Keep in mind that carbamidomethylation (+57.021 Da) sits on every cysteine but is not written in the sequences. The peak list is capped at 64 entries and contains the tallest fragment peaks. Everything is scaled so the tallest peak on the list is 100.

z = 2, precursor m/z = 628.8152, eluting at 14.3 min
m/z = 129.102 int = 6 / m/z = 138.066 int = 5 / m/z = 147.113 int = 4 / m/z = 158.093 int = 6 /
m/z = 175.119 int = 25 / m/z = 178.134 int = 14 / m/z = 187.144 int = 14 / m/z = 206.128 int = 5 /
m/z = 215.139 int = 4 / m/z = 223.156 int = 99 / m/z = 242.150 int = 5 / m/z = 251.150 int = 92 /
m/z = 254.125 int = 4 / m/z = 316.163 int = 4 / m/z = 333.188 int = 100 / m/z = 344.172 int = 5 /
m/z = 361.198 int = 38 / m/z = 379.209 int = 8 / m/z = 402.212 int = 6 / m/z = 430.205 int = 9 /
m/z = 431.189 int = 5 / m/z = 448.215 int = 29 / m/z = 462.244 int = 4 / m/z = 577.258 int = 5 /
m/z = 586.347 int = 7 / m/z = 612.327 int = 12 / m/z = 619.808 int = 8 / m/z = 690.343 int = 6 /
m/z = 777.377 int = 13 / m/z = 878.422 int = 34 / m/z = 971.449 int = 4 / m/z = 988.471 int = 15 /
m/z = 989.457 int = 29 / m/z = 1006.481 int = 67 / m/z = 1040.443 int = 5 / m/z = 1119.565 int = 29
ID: HLQTSLEN[Deamidated]GTR
Conf.: 99%
Modifications: deamidation on N8; Molecular formula: C51H85N17O20; Error: +0.1 ppm; Backbone bonds with an ion: 9 of 10; Organism: Homo sapiens; Observed mass: 1255.616 Da
Assignments: y_1 +R (175.12); y_3 +GT (333.19); y_4 +N[Deamidated] (448.22); y_5 +E (577.26); y_6 +L (690.34); y_7 +S (777.38); y_8 +T (878.42); y_9 +Q (1006.48); y_10 +L (1119.57); b_2 +HL (251.15); b_3 +Q (379.21); y_1-NH3 (158.09); y_3-NH3 (316.16); y_4-H2O (430.21); y_4-NH3 (431.19); y_9-H2O (988.47); y_9-NH3 (989.46); b_3-H2O (361.20); b_4-H2O (462.24); a_2 (223.16); p-H2O^2 (619.81); int. LQ (242.15)

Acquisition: Source organism: Homo sapiens. Experimental condition: clinical group: histologically normal; time: adult; material: monocytes; extract: basic reversed-phase peptide fractionation; method: basic reversed-phase fractionation, LTQ Orbitrap Elite; fraction: 26. MS/MS fragmentation: HCD.